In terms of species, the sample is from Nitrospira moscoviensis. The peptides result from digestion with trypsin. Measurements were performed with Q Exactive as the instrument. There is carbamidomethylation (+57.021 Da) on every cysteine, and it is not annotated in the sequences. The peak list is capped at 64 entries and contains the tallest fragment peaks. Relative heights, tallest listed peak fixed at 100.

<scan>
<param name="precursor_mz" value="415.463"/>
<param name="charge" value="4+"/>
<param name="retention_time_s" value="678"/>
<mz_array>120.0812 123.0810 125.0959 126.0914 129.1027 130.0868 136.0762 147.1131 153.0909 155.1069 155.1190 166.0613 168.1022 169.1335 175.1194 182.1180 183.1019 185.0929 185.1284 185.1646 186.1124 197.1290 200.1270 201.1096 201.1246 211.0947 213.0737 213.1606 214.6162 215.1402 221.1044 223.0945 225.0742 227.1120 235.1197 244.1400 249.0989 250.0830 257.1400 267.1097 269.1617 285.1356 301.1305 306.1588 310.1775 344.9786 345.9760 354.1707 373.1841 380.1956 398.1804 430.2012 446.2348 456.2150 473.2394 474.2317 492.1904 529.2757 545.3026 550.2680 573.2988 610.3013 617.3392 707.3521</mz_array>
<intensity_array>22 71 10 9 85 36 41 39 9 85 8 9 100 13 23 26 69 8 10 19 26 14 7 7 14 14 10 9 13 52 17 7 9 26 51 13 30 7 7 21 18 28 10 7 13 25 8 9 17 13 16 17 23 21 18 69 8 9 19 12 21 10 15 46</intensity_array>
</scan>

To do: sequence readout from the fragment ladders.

Converting the precursor at m/z 415.463 (4+) to neutral mass gives 1657.823 Da.

y series read C-terminus first; origin at water plus a proton (19.018):
y1 147.1131: +128.0953 = K
y2 310.1775: +163.0644 = Y
y3 473.2394: +163.0619 = Y
y4 610.3013: +137.0619 = H
y5 707.3521: +97.0508 = P
Going from the last y ion to the whole peptide (MH+): 951.48 = an open gap

b ladder from the N-terminus, baseline proton = 1.007:
b2 244.1400: +243.1327 = tentatively D + K, or R + S, order unknown
b3 373.1841: +129.0441 = E
b4 474.2317: +101.0476 = T
b5 573.2988: +99.0671 = V

Given the precursor mass, the b ion at 573.2988 and the y ion at 707.3521 break bonds that are 379.19 apart: an open gap

Together the steps give [243.1327]ETV[379.19]PHYYK, with each open stretch written as its mass.

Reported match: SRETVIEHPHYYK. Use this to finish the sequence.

- SR: calculated 243.133, observed 243.1327
- IEH: calculated 379.186, observed 379.19
Peptide mass: 1657.821 Da (calculated).

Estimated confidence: firm
Annotation: 129.1027 (y(1)-H2O) | 130.0868 (y(1)-NH3) | 136.0762 (imm. Y) | 147.1131 (y(1)) | 227.1120 (b(2)-NH3) | 244.1400 (b(2)) | 310.1775 (y(2)) | 373.1841 (b(3)) | 380.1956 (int. IEH) | 398.1804 (int. PHY) | 446.2348 (a(4)) | 456.2150 (b(4)-H2O) | 473.2394 (y(3)) | 474.2317 (b(4)) | 545.3026 (a(5)) | 573.2988 (b(5)) | 610.3013 (y(4)) | 707.3521 (y(5))